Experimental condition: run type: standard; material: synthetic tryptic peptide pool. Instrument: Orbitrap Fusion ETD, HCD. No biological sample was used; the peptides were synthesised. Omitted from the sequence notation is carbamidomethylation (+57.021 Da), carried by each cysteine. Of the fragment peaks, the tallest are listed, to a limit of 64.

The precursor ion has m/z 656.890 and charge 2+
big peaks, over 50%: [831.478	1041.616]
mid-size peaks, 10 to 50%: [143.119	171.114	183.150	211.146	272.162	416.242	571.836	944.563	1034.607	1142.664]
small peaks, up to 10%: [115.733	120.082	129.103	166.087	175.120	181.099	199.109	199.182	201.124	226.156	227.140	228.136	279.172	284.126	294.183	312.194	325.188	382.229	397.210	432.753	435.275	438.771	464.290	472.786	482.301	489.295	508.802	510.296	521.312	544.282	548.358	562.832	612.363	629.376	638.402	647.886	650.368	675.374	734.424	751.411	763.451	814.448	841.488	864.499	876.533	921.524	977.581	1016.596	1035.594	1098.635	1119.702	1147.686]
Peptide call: AVTPLRPGELLF, fair / AVTPLRPEGLLF, speculative
The peaks leave doubt about the order of one residue pair.
Measured neutral mass: 1311.765 Da
Fragment ions (top candidate):
- imm. F, 120.082
- a2, 143.119
- y1, 166.087
- b2, 171.114
- int(TP-H2O), 181.099
- int(PL-CO), 183.150
- int(TP), 199.109
- int(VT), 201.124
- int(PL), 211.146
- b3, 272.162
- y2, 279.172
- int(PGE), 284.126
- int(TPL-H2O), 294.183
- int(TPL), 312.194
- int(PGEL), 397.210
- y7 2+, 416.242
- b5-H2O, 464.290
- y8 2+, 472.786
- b5, 482.301
- b10-H2O 2+, 508.802
- int(PGELL), 510.296
- y10-H2O 2+, 562.832
- y10 2+, 571.836
- y11-H2O 2+, 612.363
- b6, 638.402
- prec-H2O 2+, 647.886
- int(PLRPGE), 650.368
- y6, 675.374
- y7-NH3, 814.448
- y7, 831.478
- b9, 921.524
- y8, 944.563
- b10-H2O, 1016.596
- b10, 1034.607
- b10 iso1, 1035.594
- y9, 1041.616
- a11, 1119.702
- y10, 1142.664
- b11, 1147.686